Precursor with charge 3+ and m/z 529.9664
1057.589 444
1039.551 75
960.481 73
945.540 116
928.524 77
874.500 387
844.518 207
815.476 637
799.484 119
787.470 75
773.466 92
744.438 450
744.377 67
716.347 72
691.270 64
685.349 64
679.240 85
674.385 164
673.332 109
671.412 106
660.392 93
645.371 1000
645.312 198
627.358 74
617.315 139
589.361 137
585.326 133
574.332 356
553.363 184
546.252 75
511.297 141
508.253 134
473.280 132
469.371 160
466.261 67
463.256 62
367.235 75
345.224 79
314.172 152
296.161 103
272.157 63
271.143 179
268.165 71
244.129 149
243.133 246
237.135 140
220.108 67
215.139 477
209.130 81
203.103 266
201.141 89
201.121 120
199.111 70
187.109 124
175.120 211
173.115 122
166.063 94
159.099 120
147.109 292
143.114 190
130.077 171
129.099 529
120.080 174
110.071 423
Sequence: VHAAEHVAIVEATIK, probability 0.90
PTMs: none
Mass error: -0.4 ppm
Precursor neutral mass: 1586.877 Da
Residues whose order the peaks leave open: V1-H2, A3-E5, V10-K15
Peak identities:
1057.589 444 = ?
1039.551 75 = ?
960.481 73 = ?
945.540 116 = ?
928.524 77 = ?
874.500 387 = ?
844.518 207 = y8
815.476 637 = ?
799.484 119 = ?
787.470 75 = ?
773.466 92 = y7
744.438 450 = ?
744.377 67 = b7
716.347 72 = ?
691.270 64 = ?
685.349 64 = ?
679.240 85 = ?
674.385 164 = ?
673.332 109 = ?
671.412 106 = ?
660.392 93 = y6
645.371 1000 = ?
645.312 198 = b6
627.358 74 = ?
617.315 139 = a6
589.361 137 = ?
585.326 133 = ?
574.332 356 = ?
553.363 184 = ?
546.252 75 = ?
511.297 141 = ?
508.253 134 = b5
473.280 132 = ?
469.371 160 = ?
466.261 67 = ?
463.256 62 = ?
367.235 75 = ?
345.224 79 = ?
314.172 152 = ?
296.161 103 = ?
272.157 63 = y5-H2O++
271.143 179 = ?
268.165 71 = ?
244.129 149 = ?
243.133 246 = ?
237.135 140 = b2
220.108 67 = ?
215.139 477 = ?
209.130 81 = ?
203.103 266 = ?
201.141 89 = ?
201.121 120 = ?
199.111 70 = ?
187.109 124 = ?
175.120 211 = ?
173.115 122 = ?
166.063 94 = ?
159.099 120 = ?
147.109 292 = ?
143.114 190 = ?
130.077 171 = ?
129.099 529 = ?
120.080 174 = ?
110.071 423 = immonium H
Probably mixed in: ELAVATQAVR (2+, m/z 529.30): 175.120 y1; 243.133 b2; 314.172 b3; 345.224 y3; 473.280 y4; 574.332 y5; 585.326 b6; 645.371 y6; 744.438 y7; 815.476 y8

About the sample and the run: The proteins underwent trypsin digestion.